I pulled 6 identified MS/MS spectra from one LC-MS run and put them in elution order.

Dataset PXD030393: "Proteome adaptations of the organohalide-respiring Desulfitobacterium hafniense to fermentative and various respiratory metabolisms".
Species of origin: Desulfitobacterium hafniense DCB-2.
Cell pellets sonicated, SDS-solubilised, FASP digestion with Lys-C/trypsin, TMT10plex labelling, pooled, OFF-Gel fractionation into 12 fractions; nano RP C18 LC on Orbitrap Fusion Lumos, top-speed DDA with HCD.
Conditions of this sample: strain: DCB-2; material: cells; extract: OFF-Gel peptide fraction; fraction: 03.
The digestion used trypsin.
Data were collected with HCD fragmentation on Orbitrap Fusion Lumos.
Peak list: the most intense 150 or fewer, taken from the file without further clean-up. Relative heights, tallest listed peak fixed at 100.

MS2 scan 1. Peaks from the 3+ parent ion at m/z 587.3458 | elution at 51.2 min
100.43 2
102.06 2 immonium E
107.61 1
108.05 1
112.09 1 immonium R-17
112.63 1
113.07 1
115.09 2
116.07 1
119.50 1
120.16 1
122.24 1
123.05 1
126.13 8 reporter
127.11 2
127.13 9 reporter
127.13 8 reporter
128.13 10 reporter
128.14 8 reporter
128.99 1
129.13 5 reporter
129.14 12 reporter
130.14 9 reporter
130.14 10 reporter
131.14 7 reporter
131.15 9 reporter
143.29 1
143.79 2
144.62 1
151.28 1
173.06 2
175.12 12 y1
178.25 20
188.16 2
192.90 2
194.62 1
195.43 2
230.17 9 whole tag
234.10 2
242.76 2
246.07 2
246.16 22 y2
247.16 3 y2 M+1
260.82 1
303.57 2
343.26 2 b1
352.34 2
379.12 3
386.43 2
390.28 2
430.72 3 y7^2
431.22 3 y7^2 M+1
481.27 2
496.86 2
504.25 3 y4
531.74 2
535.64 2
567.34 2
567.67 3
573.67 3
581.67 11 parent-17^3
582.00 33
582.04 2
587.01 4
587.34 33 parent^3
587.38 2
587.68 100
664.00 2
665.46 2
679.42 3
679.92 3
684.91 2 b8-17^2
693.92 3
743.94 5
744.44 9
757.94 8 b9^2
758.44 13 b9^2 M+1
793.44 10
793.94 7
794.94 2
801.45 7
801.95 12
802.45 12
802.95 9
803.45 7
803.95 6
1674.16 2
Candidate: [TMT6plex]-IK[TMT6plex]AERAEEEAR - 98%
Elemental formula: C69[13C]8H132N20[15N]2O24
From protein: Global transcriptional regulator CodY (codY, B8FRG7)
Species: Desulfitobacterium hafniense

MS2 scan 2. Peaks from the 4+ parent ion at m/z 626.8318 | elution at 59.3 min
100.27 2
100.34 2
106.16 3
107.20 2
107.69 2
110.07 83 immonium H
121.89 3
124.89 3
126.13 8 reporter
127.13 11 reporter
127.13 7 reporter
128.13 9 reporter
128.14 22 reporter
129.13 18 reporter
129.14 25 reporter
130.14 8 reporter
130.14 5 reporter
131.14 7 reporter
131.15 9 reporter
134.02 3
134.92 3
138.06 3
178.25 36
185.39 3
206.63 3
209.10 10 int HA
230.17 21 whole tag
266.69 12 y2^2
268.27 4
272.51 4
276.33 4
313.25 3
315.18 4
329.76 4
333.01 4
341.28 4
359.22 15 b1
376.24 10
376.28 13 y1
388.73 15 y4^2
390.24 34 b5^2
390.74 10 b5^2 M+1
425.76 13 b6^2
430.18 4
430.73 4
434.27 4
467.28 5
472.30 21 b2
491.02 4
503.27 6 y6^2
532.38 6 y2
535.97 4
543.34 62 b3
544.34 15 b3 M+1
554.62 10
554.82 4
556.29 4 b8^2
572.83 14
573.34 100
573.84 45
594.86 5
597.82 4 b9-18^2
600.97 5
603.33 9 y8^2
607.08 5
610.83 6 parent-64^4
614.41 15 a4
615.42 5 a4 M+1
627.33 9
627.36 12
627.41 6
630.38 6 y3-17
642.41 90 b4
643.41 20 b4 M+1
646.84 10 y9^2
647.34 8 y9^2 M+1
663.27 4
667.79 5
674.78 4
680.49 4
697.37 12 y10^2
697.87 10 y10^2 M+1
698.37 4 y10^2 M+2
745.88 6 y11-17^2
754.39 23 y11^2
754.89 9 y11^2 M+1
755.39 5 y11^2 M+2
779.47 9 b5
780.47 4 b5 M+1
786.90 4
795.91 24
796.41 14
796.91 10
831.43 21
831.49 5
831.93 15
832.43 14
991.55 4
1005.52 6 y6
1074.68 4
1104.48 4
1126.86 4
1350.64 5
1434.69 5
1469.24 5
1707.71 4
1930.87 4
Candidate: [TMT6plex]-ELAVHAM[Oxidation]NTSTVNDEDRK[TMT6plex] - 99%
Elemental formula: C98[13C]8H176N28[15N]2O37S
From protein: Flagellar hook-associated protein 3 (Dhaf_4194, B8FTV9)
Species: Desulfitobacterium hafniense

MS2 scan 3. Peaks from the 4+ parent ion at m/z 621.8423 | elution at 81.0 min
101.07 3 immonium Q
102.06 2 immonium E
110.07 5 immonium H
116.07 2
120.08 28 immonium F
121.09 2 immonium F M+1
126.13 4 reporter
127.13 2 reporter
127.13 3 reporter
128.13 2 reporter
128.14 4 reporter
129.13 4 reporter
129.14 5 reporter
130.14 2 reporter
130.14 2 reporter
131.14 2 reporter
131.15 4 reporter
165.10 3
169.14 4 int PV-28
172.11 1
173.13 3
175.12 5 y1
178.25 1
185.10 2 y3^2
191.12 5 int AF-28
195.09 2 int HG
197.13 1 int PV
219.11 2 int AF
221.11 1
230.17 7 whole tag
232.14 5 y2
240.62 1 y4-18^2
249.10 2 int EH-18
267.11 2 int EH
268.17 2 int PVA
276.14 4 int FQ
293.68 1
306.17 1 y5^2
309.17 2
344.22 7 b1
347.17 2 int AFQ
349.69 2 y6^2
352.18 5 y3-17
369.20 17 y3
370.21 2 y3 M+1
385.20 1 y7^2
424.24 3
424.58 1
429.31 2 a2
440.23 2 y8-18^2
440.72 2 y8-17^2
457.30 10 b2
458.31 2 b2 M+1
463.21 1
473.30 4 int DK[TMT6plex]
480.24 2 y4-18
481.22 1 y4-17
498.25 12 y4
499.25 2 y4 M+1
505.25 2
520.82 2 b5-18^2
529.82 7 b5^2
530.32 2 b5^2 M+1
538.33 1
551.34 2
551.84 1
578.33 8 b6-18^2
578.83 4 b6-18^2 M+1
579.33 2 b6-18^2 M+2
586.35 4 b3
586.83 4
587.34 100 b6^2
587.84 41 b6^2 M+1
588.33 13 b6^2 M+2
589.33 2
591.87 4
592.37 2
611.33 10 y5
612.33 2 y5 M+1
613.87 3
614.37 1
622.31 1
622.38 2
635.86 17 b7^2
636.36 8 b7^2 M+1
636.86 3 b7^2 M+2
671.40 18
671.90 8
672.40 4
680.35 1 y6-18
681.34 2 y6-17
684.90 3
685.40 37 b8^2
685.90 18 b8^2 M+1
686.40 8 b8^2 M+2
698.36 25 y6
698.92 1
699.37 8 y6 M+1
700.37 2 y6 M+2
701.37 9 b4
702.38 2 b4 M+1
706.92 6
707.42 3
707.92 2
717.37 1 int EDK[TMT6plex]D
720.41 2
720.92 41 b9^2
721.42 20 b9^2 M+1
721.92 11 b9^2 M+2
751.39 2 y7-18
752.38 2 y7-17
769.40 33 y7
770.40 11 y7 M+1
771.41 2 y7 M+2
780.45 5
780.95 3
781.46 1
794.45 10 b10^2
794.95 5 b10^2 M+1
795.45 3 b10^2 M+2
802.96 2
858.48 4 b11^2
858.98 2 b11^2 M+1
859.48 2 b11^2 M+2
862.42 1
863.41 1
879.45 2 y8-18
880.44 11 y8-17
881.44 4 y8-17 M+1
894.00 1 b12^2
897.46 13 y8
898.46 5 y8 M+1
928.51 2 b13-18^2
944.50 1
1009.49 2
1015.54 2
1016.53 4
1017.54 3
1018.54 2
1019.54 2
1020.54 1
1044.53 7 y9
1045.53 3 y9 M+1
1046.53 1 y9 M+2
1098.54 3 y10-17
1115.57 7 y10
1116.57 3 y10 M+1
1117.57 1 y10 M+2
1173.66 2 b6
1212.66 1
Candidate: [TMT6plex]-NLEDK[TMT6plex]DPVAFQASLEHGR - 99%
Elemental formula: C103[13C]8H176N28[15N]2O34
From protein: Glycosyl transferase family 2 (Dhaf_4180, B8FTU6)
Species: Desulfitobacterium hafniense

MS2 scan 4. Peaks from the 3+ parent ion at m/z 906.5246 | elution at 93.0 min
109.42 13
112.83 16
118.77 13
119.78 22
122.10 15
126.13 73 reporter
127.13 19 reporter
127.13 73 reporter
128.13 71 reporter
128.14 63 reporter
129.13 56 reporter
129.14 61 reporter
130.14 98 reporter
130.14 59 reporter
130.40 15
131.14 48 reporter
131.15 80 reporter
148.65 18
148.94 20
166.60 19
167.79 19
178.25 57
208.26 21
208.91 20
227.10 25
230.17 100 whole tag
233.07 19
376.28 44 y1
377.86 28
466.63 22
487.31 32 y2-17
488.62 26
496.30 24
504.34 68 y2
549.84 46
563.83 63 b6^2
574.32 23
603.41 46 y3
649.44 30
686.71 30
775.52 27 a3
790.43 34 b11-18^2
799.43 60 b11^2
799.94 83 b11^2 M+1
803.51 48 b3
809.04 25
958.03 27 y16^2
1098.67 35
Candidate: [TMT6plex]-ESK[TMT6plex]PPEPESTGVFSAIVQK[TMT6plex] - 90%
Elemental formula: C114[13C]12H204N25[15N]3O37
From protein: PAS modulated sigma54 specific transcriptional regulator, Fis family (Dhaf_1727, B8FPV9)
Species: Desulfitobacterium hafniense

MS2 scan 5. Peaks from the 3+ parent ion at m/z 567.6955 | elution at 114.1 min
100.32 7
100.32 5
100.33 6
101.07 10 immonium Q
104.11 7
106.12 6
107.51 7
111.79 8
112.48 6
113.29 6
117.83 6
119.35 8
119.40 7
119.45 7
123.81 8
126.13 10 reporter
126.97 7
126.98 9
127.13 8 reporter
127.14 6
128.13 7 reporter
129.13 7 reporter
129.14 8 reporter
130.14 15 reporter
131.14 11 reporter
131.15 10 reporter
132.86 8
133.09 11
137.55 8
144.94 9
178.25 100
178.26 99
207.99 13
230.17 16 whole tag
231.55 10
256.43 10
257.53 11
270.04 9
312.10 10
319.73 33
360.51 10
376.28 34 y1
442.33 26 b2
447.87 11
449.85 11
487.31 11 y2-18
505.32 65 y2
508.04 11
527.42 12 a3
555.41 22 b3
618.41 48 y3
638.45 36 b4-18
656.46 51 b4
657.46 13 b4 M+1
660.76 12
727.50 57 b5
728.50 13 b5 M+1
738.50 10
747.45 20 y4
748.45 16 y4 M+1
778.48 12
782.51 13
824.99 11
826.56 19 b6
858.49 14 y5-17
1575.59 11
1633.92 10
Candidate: [TMT6plex]-VLITAVQELEK[TMT6plex] - 99%
Elemental formula: C72[13C]8H139N15[15N]2O22
From protein: DUF917 domain-containing protein (Dhaf_2201, B8FSM4)
Species: Desulfitobacterium hafniense

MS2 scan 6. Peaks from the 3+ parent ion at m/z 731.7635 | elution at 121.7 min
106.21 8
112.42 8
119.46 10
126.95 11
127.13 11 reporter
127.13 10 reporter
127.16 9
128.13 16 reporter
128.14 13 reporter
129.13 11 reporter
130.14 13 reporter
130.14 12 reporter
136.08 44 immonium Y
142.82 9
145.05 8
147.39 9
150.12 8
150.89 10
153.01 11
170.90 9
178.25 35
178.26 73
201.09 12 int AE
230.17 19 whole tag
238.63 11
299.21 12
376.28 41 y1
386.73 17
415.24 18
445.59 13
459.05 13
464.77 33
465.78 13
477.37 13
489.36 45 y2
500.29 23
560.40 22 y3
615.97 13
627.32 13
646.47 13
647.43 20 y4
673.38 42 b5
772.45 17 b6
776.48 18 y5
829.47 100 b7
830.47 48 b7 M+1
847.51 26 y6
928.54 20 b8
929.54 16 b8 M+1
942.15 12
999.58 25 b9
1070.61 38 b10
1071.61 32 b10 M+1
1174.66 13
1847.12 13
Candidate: [TMT6plex]-GAISDVGVAAYLAESALK[TMT6plex] - 99%
Elemental formula: C93[13C]8H167N21[15N]2O30
From protein: Formiminotransferase-cyclodeaminase (Dhaf_3495, B8FQ52)
Species: Desulfitobacterium hafniense